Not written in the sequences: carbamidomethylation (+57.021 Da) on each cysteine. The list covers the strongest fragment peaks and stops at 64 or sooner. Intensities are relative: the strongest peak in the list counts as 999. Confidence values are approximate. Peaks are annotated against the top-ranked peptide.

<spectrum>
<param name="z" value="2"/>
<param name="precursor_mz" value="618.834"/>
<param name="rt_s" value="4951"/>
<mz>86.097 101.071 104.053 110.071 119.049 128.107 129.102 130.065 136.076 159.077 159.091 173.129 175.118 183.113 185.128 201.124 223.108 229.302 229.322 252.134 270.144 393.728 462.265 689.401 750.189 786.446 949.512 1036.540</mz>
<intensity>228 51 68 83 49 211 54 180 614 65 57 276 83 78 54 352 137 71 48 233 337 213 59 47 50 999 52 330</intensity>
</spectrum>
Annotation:
imm. L/I 86.097
imm. Y 136.076
a2 173.129
y1 175.118
b2-H2O 183.113
b2 201.124
b3-H2O 270.144
y7++ 393.728
y4 462.265
y6 689.401
y7 786.446
y8 949.512
y9 1036.540
First choice: VTSYPNLSTVR
Confidence in the match: very strong
Modifications: none; Elemental formula: C54H89N15O18; Cleavages seen: 6 of 10; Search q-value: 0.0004; Source protein: Uncharacterized protein (tag-18, Q22508); Position in protein: 33-43; Species: Caenorhabditis elegans; Measured neutral mass: 1235.653 Da; Order taken from the database: V1-T2, N6-L7, S8-V10

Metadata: Species: Caenorhabditis elegans. Conditions of this sample: material: whole animals, neuronal proteins labelled by TurboID; genotype: pkc-1(nj3) loss of function; pan-neuronal TurboID; time: young adult; extract: streptavidin-enriched proteins, total peptides. Peptides were generated by digestion with trypsin. Instrument = Q Exactive HF; fragmentation = HCD.